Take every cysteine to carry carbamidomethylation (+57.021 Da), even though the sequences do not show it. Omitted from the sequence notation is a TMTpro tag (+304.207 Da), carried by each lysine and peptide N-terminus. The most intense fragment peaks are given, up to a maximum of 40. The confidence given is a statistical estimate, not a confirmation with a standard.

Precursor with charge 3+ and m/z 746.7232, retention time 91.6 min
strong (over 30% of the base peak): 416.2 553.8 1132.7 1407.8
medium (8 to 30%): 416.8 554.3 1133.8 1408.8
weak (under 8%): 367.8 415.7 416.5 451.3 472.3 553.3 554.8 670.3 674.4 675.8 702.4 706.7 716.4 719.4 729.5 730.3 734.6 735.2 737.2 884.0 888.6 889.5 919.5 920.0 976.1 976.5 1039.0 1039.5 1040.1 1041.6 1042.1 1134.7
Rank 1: RPSAN[Deamidated]CDPFSVTEALIR, probability 95%
Mass error: +1.9 ppm
Assigned peaks: {"416.2": "b_5^2+", "472.3": "y_4", "553.8": "b_7^2+", "675.8": "b_9^2+", "702.4": "y_6", "716.4": "b_4", "719.4": "b_10^2+", "884.0": "b_13^2+", "888.6": "y_8", "919.5": "b_14^2+", "976.1": "b_15^2+", "1132.7": "y_10", "1133.8": "y_10 iso1", "1407.8": "y_12", "1408.8": "y_12 iso1"}

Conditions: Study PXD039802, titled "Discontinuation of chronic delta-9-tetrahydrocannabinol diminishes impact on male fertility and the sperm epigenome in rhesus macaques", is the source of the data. Species sampled: Macaca mulatta. Proteins were subjected to digestion with trypsin. The mass spectrometer used for acquisition was Orbitrap Fusion. Fragments were measured at unit resolution, so match them within 0.5 m/z.